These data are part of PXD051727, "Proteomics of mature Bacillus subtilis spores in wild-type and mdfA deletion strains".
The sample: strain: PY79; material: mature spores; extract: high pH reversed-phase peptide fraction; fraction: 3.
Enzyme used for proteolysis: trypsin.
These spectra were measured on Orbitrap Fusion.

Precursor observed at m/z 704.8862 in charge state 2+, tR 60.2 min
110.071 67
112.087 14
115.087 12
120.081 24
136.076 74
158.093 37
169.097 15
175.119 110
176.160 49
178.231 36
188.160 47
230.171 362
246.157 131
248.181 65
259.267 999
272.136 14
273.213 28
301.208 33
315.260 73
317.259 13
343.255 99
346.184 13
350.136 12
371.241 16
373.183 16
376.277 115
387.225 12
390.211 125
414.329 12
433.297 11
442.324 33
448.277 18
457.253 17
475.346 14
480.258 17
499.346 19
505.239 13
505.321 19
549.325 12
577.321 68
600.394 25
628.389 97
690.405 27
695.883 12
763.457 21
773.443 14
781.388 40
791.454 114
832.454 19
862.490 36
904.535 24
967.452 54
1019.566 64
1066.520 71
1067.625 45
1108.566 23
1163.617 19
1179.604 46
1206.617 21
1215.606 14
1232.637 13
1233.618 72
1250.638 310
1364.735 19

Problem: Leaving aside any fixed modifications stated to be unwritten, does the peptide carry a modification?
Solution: Yes. To be listed: a TMT 6/10/11-plex tag on the N-terminus.

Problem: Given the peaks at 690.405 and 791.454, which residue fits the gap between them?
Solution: Observed difference: 101.049. Matching residue: threonine (T). Residue mass: 101.048.

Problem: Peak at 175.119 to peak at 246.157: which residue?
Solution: The match is alanine (A): gap 71.038, residue mass 71.037.

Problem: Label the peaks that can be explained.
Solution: {"175.119": "y1+ +R", "246.157": "y2+ +A", "832.454": "y8+", "1108.566": "y10+ +FE", "301.208": "b1+ +[+229.1629]-A", "448.277": "b2+ +F", "577.321": "b3+ +E", "690.405": "b4+ +I", "791.454": "b5+ +T", "862.490": "b6+ +A", "1163.617": "b9+ +VSD", "158.093": "y1-NH3+", "773.443": "b5-H2O+", "273.213": "a1+", "549.325": "a3+", "763.457": "a5+", "695.883": "prec-H2O++", "112.087": "R-NH3 immonium", "120.081": "F immonium", "230.171": "intact tag"}

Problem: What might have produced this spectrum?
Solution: {"[+229.1629]-AFEITAVSDAR": "very strong, 99%"}

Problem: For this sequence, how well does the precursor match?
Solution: Computed m/z 704.8853, giving +1.3 ppm error.

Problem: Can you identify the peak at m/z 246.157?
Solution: m/z 246.157 corresponds to y2+, i.e. the last 2 residues (AR), charge 1+.

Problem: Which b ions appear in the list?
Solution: b1, b2, b3, b4, b5, b6 and b9.